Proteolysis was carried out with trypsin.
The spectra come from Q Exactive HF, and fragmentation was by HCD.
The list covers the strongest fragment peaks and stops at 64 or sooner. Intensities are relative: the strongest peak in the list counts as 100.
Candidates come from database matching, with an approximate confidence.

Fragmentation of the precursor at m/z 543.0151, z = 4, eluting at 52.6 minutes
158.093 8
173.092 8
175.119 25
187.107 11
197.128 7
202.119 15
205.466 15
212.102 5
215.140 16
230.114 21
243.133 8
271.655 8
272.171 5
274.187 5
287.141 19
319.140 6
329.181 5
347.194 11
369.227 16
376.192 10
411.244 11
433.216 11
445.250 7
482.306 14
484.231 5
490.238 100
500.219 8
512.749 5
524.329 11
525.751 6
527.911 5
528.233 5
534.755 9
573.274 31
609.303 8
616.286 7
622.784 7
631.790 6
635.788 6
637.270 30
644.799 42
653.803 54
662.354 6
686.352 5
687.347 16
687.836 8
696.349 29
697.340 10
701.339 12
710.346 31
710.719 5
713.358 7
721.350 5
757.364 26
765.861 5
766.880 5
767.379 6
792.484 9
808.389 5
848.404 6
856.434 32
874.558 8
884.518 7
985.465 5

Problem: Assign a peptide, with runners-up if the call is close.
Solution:
1) ELMTHHVHTYGLIM[Oxidation]GGSNR, almost certain

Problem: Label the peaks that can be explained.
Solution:
490.238,y5
653.803,b11 2+
644.799,b11-H2O 2+
710.346,b12 2+
573.274,y6-CH4SO
637.270,y6
175.119,y1
287.141,y6-CH4SO 2+
215.140,a2
701.339,b12-H2O 2+
433.216,y4
376.192,y3
534.755,b9-H2O 2+
158.093,y1-NH3
243.133,b2
616.286,b10-H2O 2+
767.379,b13 2+ iso1
319.140,y6 2+
848.404,b7
766.880,b13 2+
686.352,y7-CH4SO
484.231,b8-H2O 2+
985.465,b8